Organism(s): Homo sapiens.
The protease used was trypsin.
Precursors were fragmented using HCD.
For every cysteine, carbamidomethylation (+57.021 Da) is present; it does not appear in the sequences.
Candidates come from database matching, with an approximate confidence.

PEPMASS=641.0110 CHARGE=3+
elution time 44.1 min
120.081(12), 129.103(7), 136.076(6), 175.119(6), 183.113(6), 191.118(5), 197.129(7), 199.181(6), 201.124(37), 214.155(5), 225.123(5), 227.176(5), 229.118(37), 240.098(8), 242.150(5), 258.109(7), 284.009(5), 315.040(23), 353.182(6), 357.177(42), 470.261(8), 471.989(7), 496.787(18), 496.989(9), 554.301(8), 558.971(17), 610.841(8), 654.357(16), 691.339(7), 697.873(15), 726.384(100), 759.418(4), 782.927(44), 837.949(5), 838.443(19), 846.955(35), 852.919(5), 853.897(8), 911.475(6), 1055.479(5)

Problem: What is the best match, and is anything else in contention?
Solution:
  VEQLGSSLDTLQTRFAR 99%

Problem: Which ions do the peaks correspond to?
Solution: 120.081 -> immonium F | 175.119 -> y_1 | 201.124 -> a_2 | 214.155 -> internal-QL-CO | 229.118 -> b_2 | 240.098 -> internal-EQ-H2O | 242.150 -> internal-QL | 258.109 -> internal-EQ | 357.177 -> b_3 | 470.261 -> b_4 | 496.787 -> y_8^2 | 554.301 -> y_9^2 | 610.841 -> y_10^2 | 654.357 -> y_11^2 | 697.873 -> y_12^2 | 726.384 -> y_13^2 | 782.927 -> y_14^2 | 837.949 -> y_15-H2O^2 | 838.443 -> b_15^2 | 846.955 -> y_15^2 | 911.475 -> y_16^2

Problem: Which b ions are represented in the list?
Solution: b2, b3, b4 and b15.

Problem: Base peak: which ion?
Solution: m/z 726.384 = y_13^2; the last 13 residues (GSSLDTLQTRFAR), charge 2+.

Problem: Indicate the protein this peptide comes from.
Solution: Cyclic nucleotide-gated channel alpha-3 (CNGA3, Q16281), residues 630 to 646.

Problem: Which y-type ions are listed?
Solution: y1, y8, y9, y10, y11, y12, y13, y14, y15 and y16.